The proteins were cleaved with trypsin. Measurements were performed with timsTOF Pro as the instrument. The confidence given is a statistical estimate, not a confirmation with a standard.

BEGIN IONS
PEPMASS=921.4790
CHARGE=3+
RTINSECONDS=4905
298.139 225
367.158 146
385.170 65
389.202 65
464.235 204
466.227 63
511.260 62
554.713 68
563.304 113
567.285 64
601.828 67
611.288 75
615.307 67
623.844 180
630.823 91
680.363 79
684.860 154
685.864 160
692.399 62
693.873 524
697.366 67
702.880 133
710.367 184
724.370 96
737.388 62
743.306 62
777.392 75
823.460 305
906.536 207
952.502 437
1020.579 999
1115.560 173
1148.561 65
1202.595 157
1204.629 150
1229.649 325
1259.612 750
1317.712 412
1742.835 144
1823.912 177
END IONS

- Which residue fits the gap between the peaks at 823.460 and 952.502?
  The separation is 129.042, consistent with glutamate (E) at residue mass 129.043.

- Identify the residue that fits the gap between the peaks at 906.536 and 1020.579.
  For a gap of 114.043, the match is asparagine (N), with residue mass 114.043.

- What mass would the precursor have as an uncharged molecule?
  2761.415 Da [(m/z − 1.00728) × 3].

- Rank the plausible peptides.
  1. ILQLSHTLNPEASVGSYELFVETSK, confident

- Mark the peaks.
  * 298.139 = internal-PEA
* 385.170 = internal-PEAS
* 464.235 = y4
* 563.304 = y5
* 623.844 = b11^2
* 692.399 = b6
* 693.873 = b13-H2O^2
* 702.880 = b13^2
* 710.367 = y6
* 823.460 = y7
* 906.536 = b8
* 952.502 = y8
* 1020.579 = b9
* 1115.560 = y9
* 1202.595 = y10
* 1229.649 = b11-NH3
* 1259.612 = y11
* 1317.712 = b12
* 1742.835 = y16

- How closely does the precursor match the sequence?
  The calculated m/z equals 921.4798; accordingly, the error equals -0.8 ppm.

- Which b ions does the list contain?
  b6, b8, b9, b11, b12 and b13.

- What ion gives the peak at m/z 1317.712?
  Assignment for m/z 1317.712: b12, i.e. the first 12 residues (ILQLSHTLNPEA), charge 1+.

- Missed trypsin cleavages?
  Zero.